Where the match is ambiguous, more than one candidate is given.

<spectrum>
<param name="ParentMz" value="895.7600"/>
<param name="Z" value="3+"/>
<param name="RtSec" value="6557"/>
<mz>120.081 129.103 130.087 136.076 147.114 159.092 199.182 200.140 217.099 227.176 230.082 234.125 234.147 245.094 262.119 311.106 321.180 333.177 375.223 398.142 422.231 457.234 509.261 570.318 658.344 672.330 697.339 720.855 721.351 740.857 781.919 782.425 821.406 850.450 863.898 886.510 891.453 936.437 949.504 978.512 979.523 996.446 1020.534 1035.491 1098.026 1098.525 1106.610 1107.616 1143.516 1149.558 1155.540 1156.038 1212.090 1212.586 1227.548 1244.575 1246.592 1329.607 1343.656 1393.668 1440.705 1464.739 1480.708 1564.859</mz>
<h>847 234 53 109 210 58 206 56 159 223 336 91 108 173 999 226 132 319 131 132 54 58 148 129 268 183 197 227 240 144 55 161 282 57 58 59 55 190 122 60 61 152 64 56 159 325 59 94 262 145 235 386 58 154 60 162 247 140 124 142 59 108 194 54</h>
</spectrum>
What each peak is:
ion	m/z
y1+ +K	147.114
y3+ +GE	333.177
y6+ +PLD	658.344
y7+ +Y	821.406
y8+ +D	936.437
y9+ +V	1035.491
y10+ +N	1149.558
y11+ +P	1246.592
y12+ +P	1343.656
y12++	672.330
y13+ +P	1440.705
y13++	720.855
y20++	1098.026
y21++ +D	1155.540
y22++ +I	1212.090
b2+ +FN	262.119
b11+	1244.575
y1-H2O+	129.103
y1-NH3+	130.087
b2-NH3+	245.094
b11-NH3+	1227.548
a2+	234.125
F immonium	120.081
Y immonium	136.076
y13++ iso1	721.351
y20++ iso1	1098.525
y21++ iso1	1156.038
y22++ iso1	1212.586
Proposed sequence: FNIDGNNERPSPPPNVDYPLDGEK as its M+1 isotope
How sure: 0.90
Other possibilities: none close
PTMs: none; Elemental formula: C117H174N32O41; Theoretical neutral mass: 2683.2514 Da; Intensity explained: 60%; Species: Homo sapiens

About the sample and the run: Organism: Homo sapiens. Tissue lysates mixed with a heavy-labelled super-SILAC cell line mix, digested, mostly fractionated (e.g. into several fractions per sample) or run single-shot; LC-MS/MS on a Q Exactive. Recorded for this sample: material: cell line. The proteins were cleaved with trypsin. Precursors were fragmented using HCD.